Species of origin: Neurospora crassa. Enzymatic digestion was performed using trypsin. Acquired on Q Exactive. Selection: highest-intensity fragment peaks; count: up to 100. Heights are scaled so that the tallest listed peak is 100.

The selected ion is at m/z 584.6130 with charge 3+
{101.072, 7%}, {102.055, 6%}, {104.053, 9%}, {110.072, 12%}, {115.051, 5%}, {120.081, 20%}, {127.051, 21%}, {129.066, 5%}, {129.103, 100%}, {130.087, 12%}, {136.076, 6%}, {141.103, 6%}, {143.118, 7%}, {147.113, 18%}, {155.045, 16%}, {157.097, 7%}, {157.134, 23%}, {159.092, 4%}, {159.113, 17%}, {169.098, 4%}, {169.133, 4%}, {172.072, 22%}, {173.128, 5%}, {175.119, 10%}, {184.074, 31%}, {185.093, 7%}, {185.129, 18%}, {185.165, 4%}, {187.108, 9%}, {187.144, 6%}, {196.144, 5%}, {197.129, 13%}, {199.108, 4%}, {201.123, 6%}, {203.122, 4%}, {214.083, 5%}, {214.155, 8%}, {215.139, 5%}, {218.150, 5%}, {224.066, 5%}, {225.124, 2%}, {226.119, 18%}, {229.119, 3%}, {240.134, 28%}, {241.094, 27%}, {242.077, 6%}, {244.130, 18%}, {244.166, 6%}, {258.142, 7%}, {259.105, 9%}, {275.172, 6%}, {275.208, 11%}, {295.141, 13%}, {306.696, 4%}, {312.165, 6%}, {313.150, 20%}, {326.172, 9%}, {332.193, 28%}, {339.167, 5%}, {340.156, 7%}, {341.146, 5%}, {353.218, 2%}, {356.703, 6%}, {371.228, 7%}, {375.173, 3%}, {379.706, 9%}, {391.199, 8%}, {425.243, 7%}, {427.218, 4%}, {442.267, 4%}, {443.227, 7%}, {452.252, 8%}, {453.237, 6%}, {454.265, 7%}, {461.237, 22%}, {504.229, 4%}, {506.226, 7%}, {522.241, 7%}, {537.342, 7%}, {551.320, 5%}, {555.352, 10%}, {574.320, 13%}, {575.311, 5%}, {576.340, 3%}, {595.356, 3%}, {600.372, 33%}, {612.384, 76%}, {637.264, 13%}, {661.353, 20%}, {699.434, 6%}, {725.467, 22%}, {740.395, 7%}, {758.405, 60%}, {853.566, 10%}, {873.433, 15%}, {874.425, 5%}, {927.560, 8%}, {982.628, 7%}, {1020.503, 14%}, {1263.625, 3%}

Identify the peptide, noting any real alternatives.
GNSVMDKFDPSIEGGAK (prob. 0.99)

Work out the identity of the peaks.
102.055,imm(E)
104.053,imm(M)
120.081,imm(F)
129.103,y1-H2O
130.087,y1-NH3
147.113,y1
155.045,b2-NH3
172.072,b2
201.123,y2-NH3
218.150,y2
241.094,b3-H2O
242.077,b3-NH3
258.142,y3-NH3
259.105,b3
275.172,y3
332.193,y4
341.146,b4-NH3
375.173,internal-MDK
379.706,y8^2+
391.199,internal-DKF
427.218,internal-PSIE
443.227,y5-H2O
461.237,y5
506.226,internal-DKFD
522.241,internal-MDKF
574.320,y6
661.353,y7
740.395,y8-H2O
758.405,y8
873.433,y9
1020.503,y10
1263.625,y12

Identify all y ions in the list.
y1, y2, y3, y4, y5, y6, y7, y8, y9, y10 and y12.